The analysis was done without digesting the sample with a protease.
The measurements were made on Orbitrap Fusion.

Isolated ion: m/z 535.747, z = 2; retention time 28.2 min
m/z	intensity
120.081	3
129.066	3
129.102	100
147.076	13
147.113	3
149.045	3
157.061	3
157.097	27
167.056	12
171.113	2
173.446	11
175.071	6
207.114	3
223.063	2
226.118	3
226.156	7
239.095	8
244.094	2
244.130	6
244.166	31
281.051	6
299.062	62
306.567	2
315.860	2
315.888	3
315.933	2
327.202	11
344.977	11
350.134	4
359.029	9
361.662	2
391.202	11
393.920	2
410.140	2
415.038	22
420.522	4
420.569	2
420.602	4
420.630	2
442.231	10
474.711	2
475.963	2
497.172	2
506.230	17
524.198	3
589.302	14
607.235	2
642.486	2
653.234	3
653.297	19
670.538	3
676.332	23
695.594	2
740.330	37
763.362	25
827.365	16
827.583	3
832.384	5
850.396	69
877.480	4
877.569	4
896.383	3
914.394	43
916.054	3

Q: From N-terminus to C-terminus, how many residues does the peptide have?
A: A total of 10 residues.

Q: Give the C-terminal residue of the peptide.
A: The residue is lysine (K).

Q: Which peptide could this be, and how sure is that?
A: GVSSSFDM(ox)PK
Posterior probability: 99%

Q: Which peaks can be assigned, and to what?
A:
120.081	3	Imm-F
129.066	3	none
129.102	100	a2
147.076	13	int(SS-CO)
147.113	3	y1
149.045	3	none
157.061	3	int(SS-H2O)
157.097	27	b2
167.056	12	none
171.113	2	none
173.446	11	none
175.071	6	int(SS)
207.114	3	none
223.063	2	none
226.118	3	b3-H2O
226.156	7	y2-H2O
239.095	8	none
244.094	2	none
244.130	6	b3
244.166	31	y2
281.051	6	none
299.062	62	none
306.567	2	none
315.860	2	none
315.888	3	none
315.933	2	none
327.202	11	y3-CH4SO
344.977	11	none
350.134	4	int(SFD)
359.029	9	none
361.662	2	y6-H2O^2
391.202	11	y3
393.920	2	none
410.140	2	int(FDM(ox))
415.038	22	none
420.522	4	none
420.569	2	none
420.602	4	none
420.630	2	none
442.231	10	y4-CH4SO
474.711	2	none
475.963	2	none
497.172	2	int(SFDM(ox))
506.230	17	y4
524.198	3	none
589.302	14	y5-CH4SO
607.235	2	none
642.486	2	none
653.234	3	none
653.297	19	y5
670.538	3	none
676.332	23	y6-CH4SO
695.594	2	none
740.330	37	y6
763.362	25	y7-CH4SO
827.365	16	y7
827.583	3	none
832.384	5	none
850.396	69	y8-CH4SO
877.480	4	none
877.569	4	none
896.383	3	y8-H2O
914.394	43	y8
916.054	3	none